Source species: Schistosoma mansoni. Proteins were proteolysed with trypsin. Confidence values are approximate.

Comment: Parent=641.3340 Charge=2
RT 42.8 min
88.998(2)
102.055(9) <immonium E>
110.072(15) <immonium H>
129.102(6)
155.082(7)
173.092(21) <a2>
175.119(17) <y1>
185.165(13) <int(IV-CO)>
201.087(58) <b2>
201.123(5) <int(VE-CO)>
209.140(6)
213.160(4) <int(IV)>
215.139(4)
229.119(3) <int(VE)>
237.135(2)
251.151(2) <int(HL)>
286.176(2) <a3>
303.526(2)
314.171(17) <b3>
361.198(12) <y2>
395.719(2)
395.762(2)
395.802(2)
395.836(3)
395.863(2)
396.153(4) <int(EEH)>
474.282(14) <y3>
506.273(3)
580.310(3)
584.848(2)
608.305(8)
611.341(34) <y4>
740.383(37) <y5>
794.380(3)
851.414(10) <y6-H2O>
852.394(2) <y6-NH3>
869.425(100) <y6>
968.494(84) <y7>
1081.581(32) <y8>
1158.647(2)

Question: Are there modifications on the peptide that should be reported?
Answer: No reportable modification.

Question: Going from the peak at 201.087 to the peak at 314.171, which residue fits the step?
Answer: The separation is 113.084, consistent with leucine or isoleucine (L/I) at residue mass 113.084.

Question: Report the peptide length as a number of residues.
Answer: Number of residues: 10.

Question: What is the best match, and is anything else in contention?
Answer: AEIVEEHLWR
Assignment confidence: firm, 99%